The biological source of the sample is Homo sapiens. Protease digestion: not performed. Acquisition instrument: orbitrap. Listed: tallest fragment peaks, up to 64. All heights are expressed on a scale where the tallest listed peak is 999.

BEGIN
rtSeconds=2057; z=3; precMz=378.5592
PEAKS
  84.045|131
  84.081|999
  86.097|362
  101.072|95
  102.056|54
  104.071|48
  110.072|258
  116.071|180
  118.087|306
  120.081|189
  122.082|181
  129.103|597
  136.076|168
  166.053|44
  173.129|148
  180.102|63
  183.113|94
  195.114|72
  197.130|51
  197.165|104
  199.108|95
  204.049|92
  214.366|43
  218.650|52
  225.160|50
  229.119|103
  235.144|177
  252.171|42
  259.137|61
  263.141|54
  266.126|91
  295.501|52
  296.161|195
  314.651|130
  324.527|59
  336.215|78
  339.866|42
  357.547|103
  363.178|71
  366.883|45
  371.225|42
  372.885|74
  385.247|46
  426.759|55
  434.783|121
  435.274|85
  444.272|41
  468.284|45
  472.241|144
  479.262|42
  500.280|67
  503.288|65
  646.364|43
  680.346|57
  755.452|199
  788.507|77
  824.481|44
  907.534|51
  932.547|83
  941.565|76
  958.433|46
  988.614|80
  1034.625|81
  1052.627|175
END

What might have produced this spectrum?
1) KLM[Oxidation]KEKLEV (prob. 99%)

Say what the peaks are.
imm(E-H2O) at 84.045 | imm(K-NH3) at 84.081 | imm(L/I) at 86.097 | imm(E) at 102.056 | y1 at 118.087 | b3^2+ at 195.114 | b2-NH3 at 225.160 | y2-H2O at 229.119 | precursor-NH3^3+ at 372.885 | b7-H2O^2+ at 435.274 | b7^2+ at 444.272 | y8^2+ at 503.288 | b5 at 646.364 | y8-CH4SO at 941.565

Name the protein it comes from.
A-kinase anchor protein 9 (AKAP9, Q99996), residues 2000 to 2008.

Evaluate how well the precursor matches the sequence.
That is an error of +2.8 ppm, since the calculated m/z is 378.5581.

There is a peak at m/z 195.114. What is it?
m/z 195.114 is b3^2+: the first 3 residues (KLM), charge 2+.